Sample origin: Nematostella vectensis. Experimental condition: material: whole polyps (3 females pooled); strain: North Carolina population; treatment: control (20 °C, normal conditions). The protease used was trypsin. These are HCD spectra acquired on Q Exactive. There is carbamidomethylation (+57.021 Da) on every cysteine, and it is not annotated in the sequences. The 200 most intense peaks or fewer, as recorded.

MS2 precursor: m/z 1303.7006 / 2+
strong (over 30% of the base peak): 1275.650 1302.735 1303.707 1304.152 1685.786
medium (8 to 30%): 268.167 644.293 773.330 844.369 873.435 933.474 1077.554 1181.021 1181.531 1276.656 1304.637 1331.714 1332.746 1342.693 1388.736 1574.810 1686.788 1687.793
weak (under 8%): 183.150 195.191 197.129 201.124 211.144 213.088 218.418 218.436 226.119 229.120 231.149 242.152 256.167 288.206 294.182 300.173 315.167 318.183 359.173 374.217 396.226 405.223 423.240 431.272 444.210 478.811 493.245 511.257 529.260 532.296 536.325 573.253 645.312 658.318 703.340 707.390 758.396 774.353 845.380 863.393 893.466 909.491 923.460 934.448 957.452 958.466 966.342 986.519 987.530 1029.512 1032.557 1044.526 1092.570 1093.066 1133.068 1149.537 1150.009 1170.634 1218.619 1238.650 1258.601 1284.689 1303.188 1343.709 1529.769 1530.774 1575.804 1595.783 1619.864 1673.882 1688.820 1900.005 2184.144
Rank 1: KFFPGIQDVWLPTPSWGNHGPIL
ID confidence: highly likely, 90%
Mass error: +14.8 ppm
Share of listed intensity explained: 28%
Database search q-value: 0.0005
Protein: Aspartate aminotransferase (NEMVEDRAFT_v1g86861, A7RMR5)
Taxon: Nematostella vectensis
Residues whose order the peaks leave open: K1-F3, P4-D8, P12-T13, P14-S15, G17-N18, H19-G20, P21-L23
Fragment assignments:
536.325	y5
707.390	y7 +GN
893.466	y8 +W
1077.554	y10 +PS
1275.650	y12 +PT
1388.736	y13 +L
1574.810	y14 +W
1673.882	y15 +V
2184.144	y20
1092.570	y20++
423.240	b3 +KFF
933.474	b8
1032.557	b9 +V
1218.619	b10 +W
1331.714	b11 +L
1900.005	b16
1133.068	b20++
405.223	b3-H2O
268.167	PGI internal
396.226	PGIQ internal
1093.066	y20++ isotope
1276.656	y12 isotope
1575.804	y14 isotope